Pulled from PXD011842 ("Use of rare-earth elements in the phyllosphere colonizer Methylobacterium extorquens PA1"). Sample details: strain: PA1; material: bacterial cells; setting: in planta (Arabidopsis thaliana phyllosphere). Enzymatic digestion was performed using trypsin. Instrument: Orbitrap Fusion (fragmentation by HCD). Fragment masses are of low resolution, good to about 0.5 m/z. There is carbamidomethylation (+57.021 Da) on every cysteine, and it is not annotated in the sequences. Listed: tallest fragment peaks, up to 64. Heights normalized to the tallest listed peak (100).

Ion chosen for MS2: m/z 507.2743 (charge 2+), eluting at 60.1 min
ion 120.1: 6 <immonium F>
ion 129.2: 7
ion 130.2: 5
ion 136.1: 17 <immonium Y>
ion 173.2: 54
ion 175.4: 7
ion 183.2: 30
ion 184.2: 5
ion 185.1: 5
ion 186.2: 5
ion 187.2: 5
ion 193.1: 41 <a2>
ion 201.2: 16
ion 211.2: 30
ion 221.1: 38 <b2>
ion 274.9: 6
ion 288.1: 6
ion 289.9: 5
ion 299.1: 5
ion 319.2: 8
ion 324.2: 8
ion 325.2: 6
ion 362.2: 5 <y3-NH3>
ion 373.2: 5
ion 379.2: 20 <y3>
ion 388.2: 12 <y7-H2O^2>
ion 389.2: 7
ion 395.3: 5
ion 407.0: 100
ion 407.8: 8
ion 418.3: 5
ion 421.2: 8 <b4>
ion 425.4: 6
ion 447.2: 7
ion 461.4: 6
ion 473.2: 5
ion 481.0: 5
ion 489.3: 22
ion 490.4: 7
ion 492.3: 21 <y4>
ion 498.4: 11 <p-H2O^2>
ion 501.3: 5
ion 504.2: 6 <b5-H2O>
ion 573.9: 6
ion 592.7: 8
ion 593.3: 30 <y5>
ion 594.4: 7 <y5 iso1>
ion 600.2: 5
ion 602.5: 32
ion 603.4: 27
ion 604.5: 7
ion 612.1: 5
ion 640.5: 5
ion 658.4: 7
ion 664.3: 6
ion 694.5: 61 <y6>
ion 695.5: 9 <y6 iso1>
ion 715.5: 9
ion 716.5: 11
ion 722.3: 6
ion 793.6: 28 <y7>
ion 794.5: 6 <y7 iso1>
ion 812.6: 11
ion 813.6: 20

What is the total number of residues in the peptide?
9 residues in total.

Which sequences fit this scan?
GYVTTLFGR, very high

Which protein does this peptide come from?
DNA polymerase I (polA, A0A1S1P3R8), residues 928 to 936.

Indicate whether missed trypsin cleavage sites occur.
No site was missed.

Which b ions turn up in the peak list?
b2 and b4.

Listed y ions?
y3, y4, y5, y6 and y7.